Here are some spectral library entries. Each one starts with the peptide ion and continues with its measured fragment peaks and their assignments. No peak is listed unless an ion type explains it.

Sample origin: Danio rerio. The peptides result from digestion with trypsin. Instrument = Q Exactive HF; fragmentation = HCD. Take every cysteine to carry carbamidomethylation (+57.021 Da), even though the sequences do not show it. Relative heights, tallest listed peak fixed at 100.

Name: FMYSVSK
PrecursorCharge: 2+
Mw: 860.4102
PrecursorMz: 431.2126
x: [583.310,251.123,234.145,714.352,420.246,333.212,216.135,279.118,147.113,364.132,565.303,437.207,382.144,159.113,187.106]
rel: [100,91,53,45,26,20,19,12,12,10,10,6,5,5,4]
ann: ["y5","a2","y2","y6","y4","y3","y2-H2O","b2","y1","int MYS-H2O","y5-H2O","int YSVS","int MYS","int SV-CO","int SV"]
Confidence in the match: 99%

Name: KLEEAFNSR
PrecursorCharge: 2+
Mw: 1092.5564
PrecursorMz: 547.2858
x: [852.383,965.460,723.345,175.119,594.302,523.263]
rel: [100,65,35,28,28,16]
ann: ["y7","y8","y6","y1","y5","y4"]
Confidence in the match: 99%

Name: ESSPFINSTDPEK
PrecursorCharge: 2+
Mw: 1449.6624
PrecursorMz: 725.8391
x: [373.208,790.358,574.288,1147.565,903.443,1050.514,676.315,775.364,245.129,199.071,217.135,286.103,530.225,383.158,608.796,565.771,147.113,314.149,332.162]
rel: [100,90,90,73,67,39,35,31,26,25,25,25,24,22,20,13,13,13,13]
ann: ["y3","y7","y10++","y10","y8","y9","y6","b7","int PF","b2-H2O","int PF-CO","b3-H2O","b5-H2O","b4-H2O","y11-H2O++","y10-NH3++","y1","int SPF-H2O","int SPF"]
Confidence in the match: 99%